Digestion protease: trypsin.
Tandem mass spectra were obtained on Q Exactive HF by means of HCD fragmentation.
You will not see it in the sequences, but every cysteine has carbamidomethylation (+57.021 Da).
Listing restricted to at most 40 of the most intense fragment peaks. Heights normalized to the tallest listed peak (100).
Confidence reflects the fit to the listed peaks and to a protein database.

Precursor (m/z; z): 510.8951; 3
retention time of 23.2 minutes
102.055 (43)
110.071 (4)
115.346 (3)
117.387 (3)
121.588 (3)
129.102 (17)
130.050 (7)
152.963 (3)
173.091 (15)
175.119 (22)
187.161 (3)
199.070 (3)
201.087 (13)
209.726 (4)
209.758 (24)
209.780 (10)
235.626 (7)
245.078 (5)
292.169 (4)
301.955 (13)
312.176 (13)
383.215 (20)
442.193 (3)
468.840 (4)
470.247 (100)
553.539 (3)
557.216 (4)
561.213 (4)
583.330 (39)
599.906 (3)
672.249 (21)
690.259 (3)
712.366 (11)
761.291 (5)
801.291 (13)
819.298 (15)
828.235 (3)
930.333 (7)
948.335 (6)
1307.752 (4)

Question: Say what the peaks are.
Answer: 175.119 (y1 +R) | 312.176 (y2 +H) | 383.215 (y3 +A) | 470.247 (y4 +S) | 235.626 (y4(2+)) | 583.330 (y5 +L) | 292.169 (y5(2+)) | 712.366 (y6 +E) | 173.091 (b3(2+) +ESK) | 690.259 (b6 +DDD) | 819.298 (b7 +E) | 948.335 (b8 +E) | 199.070 (b2-H2O) | 442.193 (b4-H2O) | 557.216 (b5-H2O) | 672.249 (b6-H2O) | 801.291 (b7-H2O) | 930.333 (b8-H2O) | 102.055 (a1) | 245.078 (DE internal) | 110.071 (imm. H)

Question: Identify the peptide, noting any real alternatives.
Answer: ESKDDDEELSAHR
ID confidence: 99%

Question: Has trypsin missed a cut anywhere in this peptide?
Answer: Missed cleavage count: 1; located after K3.

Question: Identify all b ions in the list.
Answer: b3, b6, b7 and b8.